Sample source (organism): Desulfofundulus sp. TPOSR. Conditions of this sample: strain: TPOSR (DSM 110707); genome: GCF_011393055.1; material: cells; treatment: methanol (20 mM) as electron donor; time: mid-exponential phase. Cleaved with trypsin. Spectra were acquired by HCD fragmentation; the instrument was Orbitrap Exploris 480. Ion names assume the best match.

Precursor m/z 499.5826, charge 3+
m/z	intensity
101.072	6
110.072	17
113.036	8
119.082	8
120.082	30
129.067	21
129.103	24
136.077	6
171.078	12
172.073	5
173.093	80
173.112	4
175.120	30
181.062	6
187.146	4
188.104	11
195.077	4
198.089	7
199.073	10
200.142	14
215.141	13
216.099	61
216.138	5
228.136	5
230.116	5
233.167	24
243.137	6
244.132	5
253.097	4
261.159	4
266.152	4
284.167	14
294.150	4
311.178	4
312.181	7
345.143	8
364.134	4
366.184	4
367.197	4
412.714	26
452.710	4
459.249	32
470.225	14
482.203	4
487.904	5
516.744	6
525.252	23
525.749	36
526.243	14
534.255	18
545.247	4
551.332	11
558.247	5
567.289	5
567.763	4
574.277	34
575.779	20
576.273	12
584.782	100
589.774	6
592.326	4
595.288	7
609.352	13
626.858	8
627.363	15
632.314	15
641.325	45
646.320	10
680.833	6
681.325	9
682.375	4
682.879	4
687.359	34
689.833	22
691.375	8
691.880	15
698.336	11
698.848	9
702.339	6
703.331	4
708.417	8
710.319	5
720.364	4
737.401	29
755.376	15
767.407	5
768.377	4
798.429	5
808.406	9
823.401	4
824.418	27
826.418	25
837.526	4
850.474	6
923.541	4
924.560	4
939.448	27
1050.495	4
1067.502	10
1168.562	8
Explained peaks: 175.120 y1 +R, 312.181 y2 +H, 459.249 y3 +F, 574.277 y4 +D, 687.359 y5 +L, 824.418 y6 +H, 412.714 y6(2+), 939.448 y7 +D, 470.225 y7(2+), 1067.502 y8 +Q, 534.255 y8(2+), 1168.562 y9 +T, 584.782 y9(2+), 641.325 y10(2+) +I, 698.336 y11(2+) +N, 216.099 b2 +TN, 1050.495 y8-NH3, 525.252 y8-H2O(2+), 525.749 y8-NH3(2+), 575.779 y9-H2O(2+), 576.273 y9-NH3(2+), 632.314 y10-H2O(2+), 689.833 y11-NH3(2+), 198.089 b2-H2O, 199.073 b2-NH3, 311.178 b3-H2O, 188.104 a2, 187.146 internal IT-CO, 200.142 internal NI-CO, 215.141 internal IT, 228.136 internal NI, 230.116 internal TQ, 253.097 internal DH, 345.143 internal TQD, 482.203 internal TQDH, 101.072 immonium Q, 110.072 immonium H, 120.082 immonium F
Best candidate: TNITQDHLDFHR
ID confidence: 0.99
Formula: C64H97N21O21; Precursor mass error: +6.1 ppm; Matched intensity: 57%; Cleavages seen: 11 of 11; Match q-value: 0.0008; Source protein: UDP-N-acetylmuramoyl-L-alanyl-D-glutamate--2,6-diaminopimelate ligase (murE, A0A1M6CC27); Residues: 198-209; Order not shown by the fragments: none